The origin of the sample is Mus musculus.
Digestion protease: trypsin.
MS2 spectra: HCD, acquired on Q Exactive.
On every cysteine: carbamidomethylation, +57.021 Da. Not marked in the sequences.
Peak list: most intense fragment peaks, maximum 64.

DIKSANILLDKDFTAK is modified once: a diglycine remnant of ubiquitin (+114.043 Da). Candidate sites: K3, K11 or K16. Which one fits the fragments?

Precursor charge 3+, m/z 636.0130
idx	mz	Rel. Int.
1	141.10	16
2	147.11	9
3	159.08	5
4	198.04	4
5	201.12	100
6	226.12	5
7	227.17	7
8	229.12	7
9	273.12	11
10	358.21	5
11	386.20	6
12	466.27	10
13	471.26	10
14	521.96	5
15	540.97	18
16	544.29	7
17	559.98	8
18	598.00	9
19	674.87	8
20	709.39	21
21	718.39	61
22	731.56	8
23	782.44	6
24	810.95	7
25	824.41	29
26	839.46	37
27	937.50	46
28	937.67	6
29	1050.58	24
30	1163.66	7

The peptide is DIK[+114.0429]SANILLDKDFTAK, with the modification on K3. Looking at y13 2+ at 718.39, y7 at 824.41 and y8 at 937.50, the match is with K3, not with K11. y13 2+ at 718.39, y7 at 824.41 and y8 at 937.50 can be matched with the modification on K3, but not with it on K16.

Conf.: high
Fragment ions:
147.11	y1
159.08	int. SA
201.12	a2
227.17	int. IL
229.12	b2
273.12	int. SAN
386.20	int. SANI
466.27	y4
471.26	b3
559.98	y14 3+
674.87	y12 2+
709.39	y6
718.39	y13 2+
824.41	y7
839.46	y14 2+
937.50	y8
1050.58	y9
1163.66	y10